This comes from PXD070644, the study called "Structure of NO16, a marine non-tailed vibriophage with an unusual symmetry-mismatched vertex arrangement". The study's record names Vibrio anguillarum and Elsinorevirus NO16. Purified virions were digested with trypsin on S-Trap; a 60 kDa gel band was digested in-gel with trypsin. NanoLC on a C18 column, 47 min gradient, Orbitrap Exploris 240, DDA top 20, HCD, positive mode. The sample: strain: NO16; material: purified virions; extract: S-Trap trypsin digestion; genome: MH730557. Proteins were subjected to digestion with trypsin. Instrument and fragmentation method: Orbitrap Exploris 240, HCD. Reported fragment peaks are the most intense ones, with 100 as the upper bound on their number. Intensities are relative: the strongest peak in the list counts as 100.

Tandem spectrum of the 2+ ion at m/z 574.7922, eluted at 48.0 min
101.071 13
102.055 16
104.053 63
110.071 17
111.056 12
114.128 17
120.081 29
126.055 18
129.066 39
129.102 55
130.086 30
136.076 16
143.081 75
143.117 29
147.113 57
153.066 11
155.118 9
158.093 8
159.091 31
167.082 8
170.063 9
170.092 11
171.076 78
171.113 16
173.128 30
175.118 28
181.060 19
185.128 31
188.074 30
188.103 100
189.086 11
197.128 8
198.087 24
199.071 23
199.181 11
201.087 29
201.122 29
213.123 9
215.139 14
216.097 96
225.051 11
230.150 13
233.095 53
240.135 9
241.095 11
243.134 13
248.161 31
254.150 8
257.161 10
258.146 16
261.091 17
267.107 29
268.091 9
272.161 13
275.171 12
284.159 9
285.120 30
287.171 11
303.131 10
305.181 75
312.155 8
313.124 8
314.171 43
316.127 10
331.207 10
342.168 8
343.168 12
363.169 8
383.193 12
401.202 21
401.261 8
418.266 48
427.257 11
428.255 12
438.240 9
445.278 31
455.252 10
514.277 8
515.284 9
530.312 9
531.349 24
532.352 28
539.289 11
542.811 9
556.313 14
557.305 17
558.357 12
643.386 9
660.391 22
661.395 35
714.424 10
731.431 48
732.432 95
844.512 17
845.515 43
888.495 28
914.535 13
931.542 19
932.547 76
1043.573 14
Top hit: MEGSWLGLQK
Confidence in the match: almost certain, 99%
Formula: C51H81N13O15S | Calculated monoisotopic mass: 1147.5696 Da | Backbone bonds with an ion: 5 of 9 | Protein match: Type VI secretion system contractile sheath large subunit (tssC, A0AAW4AG65) | Precursor neutral mass: 1147.570 Da
Peaks accounted for: 101.071 imm(Q); 102.055 imm(E); 104.053 imm(M); 129.102 y1-H2O; 130.086 y1-NH3; 147.113 y1; 159.091 imm(W); 233.095 a2; 257.161 y2-H2O; 258.146 y2-NH3; 261.091 b2; 275.171 y2; 428.255 y4-NH3; 445.278 y4; 558.357 y5; 888.495 y8